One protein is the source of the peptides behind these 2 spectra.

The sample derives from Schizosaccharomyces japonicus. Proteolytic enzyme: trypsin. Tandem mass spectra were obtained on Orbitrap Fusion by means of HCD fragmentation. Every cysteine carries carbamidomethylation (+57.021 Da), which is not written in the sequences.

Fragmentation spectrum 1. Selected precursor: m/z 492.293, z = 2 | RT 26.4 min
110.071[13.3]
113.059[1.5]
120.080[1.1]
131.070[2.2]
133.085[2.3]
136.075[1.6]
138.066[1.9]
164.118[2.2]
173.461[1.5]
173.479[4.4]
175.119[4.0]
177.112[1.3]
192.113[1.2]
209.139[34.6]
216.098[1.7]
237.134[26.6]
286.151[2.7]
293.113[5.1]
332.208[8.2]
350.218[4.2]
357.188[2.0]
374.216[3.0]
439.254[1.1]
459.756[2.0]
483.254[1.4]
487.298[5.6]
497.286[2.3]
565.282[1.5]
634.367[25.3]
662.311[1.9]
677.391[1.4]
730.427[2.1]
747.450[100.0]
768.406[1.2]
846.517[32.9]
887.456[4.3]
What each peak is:
- 747.45: y(6)
- 209.14: a(2)
- 846.52: y(7)
- 237.13: b(2)
- 634.37: y(5)
- 110.07: imm. H
- 332.21: b(3)-H2O
- 487.30: y(4)
- 350.22: b(3)
- 175.12: y(1)
- 374.22: y(3)
- 286.15: y(2)-NH3
- 497.29: b(4)
- 730.43: y(6)-NH3
- 357.19: y(3)-NH3
- 120.08: imm. F
Top hit: HVIFIAQR
ID confidence: confident, 99%
Not ruled out: none found

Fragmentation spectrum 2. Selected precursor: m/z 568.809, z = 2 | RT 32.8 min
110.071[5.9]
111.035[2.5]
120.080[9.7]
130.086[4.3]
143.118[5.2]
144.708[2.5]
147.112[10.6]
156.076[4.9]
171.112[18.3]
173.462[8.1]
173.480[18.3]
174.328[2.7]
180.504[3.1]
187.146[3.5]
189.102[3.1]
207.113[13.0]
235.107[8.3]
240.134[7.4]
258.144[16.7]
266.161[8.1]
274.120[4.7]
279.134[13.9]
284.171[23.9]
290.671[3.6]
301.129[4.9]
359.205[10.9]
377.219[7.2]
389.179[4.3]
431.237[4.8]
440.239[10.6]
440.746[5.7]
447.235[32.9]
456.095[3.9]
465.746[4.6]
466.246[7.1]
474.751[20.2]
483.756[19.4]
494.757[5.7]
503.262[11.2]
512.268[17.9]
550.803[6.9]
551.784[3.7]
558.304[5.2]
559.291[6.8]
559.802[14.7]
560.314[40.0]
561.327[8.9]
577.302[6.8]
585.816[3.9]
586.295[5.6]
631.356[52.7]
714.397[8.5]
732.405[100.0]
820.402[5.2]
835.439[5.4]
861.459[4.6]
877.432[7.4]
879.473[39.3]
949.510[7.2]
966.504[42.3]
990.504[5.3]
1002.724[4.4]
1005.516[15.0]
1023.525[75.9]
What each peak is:
- 732.41: y(6)
- 1023.53: y(9)
- 631.36: y(5)
- 966.50: y(8)
- 560.31: y(4)
- 879.47: y(7)
- 447.24: y(3)
- 284.17: y(2)
- 474.75: y(8)-H2O++
- 483.76: y(8)++
- 171.11: b(2)
- 512.27: y(9)++
- 258.14: b(3)
- 1005.52: y(9)-H2O
- 559.80: precursor-H2O++
- 207.11: SF-CO internal
- 503.26: y(9)-H2O++
- 147.11: y(1)
- 440.24: y(7)++
- 120.08: imm. F
- 714.40: y(6)-H2O
- 235.11: SF internal
- 266.16: y(2)-H2O
- 240.13: b(3)-H2O
- 559.29: b(6)-H2O
- 577.30: b(6)
- 110.07: imm. H
- 835.44: b(8)-H2O
- 990.50: b(9)
- 143.12: a(2)
- 301.13: YH internal
- 431.24: y(7)-H2O++
- 861.46: y(7)-H2O
- 130.09: y(1)-NH3
Top hit: LGSFTAIYHK
ID confidence: confident, 99%
Not ruled out: none found

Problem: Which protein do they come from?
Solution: 40S ribosomal protein S7 (rps7, B6JZK6).

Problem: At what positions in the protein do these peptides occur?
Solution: HVIFIAQR (91-98), LGSFTAIYHK (168-177).

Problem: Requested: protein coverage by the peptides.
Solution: Of the 195 residues in the protein, the peptides cover 18, or 9%.